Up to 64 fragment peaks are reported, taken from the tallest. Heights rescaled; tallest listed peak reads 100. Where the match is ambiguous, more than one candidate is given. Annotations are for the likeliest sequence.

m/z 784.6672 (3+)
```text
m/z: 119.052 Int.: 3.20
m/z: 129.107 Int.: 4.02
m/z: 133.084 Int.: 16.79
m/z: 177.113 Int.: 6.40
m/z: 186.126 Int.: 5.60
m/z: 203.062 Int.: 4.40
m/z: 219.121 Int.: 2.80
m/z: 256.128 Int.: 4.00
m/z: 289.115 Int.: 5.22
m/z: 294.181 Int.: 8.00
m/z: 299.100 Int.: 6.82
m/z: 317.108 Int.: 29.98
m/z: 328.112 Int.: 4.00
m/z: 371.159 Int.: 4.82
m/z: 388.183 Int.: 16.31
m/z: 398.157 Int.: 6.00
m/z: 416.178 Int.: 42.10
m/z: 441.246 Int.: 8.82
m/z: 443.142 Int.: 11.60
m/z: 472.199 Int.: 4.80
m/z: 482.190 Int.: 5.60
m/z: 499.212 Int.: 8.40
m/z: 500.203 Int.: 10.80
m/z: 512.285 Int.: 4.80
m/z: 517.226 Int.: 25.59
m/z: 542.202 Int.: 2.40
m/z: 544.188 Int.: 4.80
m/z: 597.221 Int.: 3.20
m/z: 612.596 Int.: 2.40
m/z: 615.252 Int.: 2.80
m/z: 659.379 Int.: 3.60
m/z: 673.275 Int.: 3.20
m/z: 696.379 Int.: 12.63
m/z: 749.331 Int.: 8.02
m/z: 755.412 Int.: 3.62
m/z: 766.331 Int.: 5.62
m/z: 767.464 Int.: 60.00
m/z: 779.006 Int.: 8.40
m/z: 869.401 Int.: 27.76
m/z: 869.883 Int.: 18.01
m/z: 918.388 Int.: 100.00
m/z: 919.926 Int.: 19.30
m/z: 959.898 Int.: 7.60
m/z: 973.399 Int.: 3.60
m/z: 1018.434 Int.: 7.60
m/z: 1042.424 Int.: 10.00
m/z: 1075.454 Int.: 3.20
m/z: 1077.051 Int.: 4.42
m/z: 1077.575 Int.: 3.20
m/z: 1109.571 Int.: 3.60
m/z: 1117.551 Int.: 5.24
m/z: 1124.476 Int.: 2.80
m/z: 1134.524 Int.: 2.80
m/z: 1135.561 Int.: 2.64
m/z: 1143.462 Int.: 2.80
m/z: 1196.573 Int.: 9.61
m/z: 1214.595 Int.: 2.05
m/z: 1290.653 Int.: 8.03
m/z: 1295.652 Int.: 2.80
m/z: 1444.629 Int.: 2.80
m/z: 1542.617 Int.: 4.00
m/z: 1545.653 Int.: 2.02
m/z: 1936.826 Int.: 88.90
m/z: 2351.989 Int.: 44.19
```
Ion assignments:
* 294.18 = y2
* 441.25 = y3
* 512.29 = y4
* 696.38 = y6
* 918.39 = y16^2
* 1936.83 = y17
* 1018.43 = y18^2
* 1075.45 = y19^2
* 317.11 = b3
* 416.18 = b4
* 517.23 = b5
* 1109.57 = y10-H3PO4
* 1196.57 = y11-H3PO4
* 1295.65 = y12-H3PO4
* 869.40 = y16-H3PO4^2
* 919.93 = y17-H3PO4^2
* 959.90 = y17-H2O^2
* 299.10 = b3-H2O
* 499.21 = b5-H2O
* 500.20 = b5-NH3
* 289.12 = a3
* 388.18 = a4
* 779.01 = prec-NH3^3
* 2351.99 = prec
* 256.13 = internal-PSA
* 328.11 = internal-PDD
* 443.14 = internal-PDDD
Likeliest peptide: DSNVTPDDDVSGMRS[Phospho]PSAFFK 0.90 or DSNVTPDDDVS[Phospho]GMRSPSAFFK 0.05
The fragments leave the site open.
Modified residues: phosphorylation on S15 | Theoretical neutral mass: 2350.9777 Da | Mass error: +0.9 ppm | Intensity explained: 69% | Measured neutral mass: 2350.980 Da

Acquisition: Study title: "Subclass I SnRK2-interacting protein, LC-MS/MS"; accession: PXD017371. Material from Arabidopsis thaliana was analysed. Sample conditions: material: seedlings, GFP immunoprecipitate; extract: anti-GFP co-immunoprecipitation. enzyme=trypsin. The experiment used TripleTOF 5600 as its mass spectrometer.